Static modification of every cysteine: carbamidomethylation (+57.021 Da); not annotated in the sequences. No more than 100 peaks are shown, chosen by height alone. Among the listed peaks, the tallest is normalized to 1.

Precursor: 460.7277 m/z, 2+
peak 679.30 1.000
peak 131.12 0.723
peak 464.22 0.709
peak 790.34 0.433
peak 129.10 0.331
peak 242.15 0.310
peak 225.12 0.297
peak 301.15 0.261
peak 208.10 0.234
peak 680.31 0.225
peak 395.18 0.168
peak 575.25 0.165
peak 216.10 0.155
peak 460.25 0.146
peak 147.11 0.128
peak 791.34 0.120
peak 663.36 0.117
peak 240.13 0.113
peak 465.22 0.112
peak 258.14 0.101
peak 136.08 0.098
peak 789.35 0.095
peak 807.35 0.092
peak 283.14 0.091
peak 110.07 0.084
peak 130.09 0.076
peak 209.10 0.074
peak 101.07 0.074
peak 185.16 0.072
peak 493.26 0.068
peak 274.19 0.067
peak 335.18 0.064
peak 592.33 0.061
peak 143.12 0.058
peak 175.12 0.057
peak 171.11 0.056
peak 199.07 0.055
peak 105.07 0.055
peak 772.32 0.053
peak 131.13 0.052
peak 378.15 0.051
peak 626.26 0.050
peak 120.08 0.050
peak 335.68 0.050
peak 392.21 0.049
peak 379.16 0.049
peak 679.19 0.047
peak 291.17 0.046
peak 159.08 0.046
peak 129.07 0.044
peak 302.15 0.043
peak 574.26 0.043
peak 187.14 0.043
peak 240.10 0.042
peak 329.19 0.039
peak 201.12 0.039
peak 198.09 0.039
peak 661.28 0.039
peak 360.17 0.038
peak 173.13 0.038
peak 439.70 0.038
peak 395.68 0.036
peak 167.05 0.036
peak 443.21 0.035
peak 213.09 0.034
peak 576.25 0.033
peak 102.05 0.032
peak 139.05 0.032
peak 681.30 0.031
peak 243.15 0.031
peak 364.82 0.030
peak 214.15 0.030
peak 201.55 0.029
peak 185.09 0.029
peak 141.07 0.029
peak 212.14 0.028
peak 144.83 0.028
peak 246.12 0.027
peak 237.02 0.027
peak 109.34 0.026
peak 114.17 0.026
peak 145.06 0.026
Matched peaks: 147.11: y(1), 301.15: y(3), 464.22: y(4), 679.30: y(6), 242.15: b(2), 329.19: b(3), 129.10: y(1)-H2O, 130.09: y(1)-NH3, 283.14: y(3)-H2O, 575.25: y(5)-NH3, 789.35: y(7)-H2O, 790.34: y(7)-NH3, 395.18: y(7)-H2O++, 225.12: b(2)-NH3, 214.15: a(2), 198.09: internal-QS-H2O, 216.10: internal-QS, 379.16: internal-SQY, 101.07: imm. Q, 136.08: imm. Y, 243.15: b(2) M+1, 395.68: y(7)-H2O++ M+1, 465.22: y(4) M+1, 576.25: y(5)-NH3 M+1, 680.31: y(6) M+1, 791.34: y(7)-NH3 M+1
Putative peptide: LQSQYN(-17.03)GK (75%)

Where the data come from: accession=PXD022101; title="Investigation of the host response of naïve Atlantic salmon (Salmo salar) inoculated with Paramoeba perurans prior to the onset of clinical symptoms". The sample is from Salmo salar. Digestion protease: trypsin. The fragmentation method was HCD, and the measurements were made on Q Exactive.